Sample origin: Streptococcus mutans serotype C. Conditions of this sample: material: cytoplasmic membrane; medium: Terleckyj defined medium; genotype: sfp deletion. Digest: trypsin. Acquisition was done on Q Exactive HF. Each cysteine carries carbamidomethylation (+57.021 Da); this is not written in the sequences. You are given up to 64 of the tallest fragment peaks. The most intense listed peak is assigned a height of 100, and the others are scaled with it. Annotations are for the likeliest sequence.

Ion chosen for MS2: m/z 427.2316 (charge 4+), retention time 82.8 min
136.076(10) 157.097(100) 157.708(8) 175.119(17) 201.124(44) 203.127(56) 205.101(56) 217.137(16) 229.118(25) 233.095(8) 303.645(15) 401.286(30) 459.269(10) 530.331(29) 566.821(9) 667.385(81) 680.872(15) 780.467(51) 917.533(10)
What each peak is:
175.119: y1
401.286: y3
530.331: y4
667.385: y5
780.467: y6
917.533: y7
459.269: y7(2+)
566.821: y9(2+)
680.872: y11(2+)
233.095: b2
205.101: a2
201.124: internal LD-CO
229.118: internal LD
Interpretation: TMLDLTNHIHELLR
Est. probability: 99%
Could also be: -
Calculated mass: 1704.8981 Da | Precursor mass error: -0.5 ppm | Matched intensity: 65% | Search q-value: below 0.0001 | Taxon: Streptococcus mutans | Order not fixed by the main ion series: T1-M2, D4-L5, T6-N7